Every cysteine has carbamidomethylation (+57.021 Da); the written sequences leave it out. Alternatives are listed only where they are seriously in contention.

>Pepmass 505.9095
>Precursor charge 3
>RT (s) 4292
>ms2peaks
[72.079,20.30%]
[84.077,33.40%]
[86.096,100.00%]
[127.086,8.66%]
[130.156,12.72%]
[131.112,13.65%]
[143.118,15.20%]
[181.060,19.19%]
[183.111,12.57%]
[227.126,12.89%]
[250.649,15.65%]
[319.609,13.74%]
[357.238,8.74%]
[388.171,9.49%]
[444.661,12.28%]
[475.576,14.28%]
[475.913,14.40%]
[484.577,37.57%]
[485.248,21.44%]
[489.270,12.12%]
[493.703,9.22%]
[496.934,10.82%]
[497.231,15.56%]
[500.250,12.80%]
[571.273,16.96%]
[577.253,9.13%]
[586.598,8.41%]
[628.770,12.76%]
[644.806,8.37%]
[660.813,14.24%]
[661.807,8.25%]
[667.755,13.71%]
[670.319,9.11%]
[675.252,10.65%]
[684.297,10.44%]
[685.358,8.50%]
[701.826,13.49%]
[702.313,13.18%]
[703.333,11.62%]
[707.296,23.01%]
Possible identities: unassigned

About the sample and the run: Sample from Haloferax mediterranei ATCC 33500. The sample: strain: R-4 (ATCC 33500); material: membrane fraction (detergent micelles); genotype: wild type; treatment: anaerobic with 50 mM nitrate (denitrifying); time: 6 days anaerobic incubation; medium: 20% salt water with 0.5% yeast extract; extract: Triton X-100 solubilised membrane proteins; method: reversed-phase peptide LC, positive ESI QTOF, Auto MS/MS. Proteins were digested with trypsin. The fragments were produced by CID.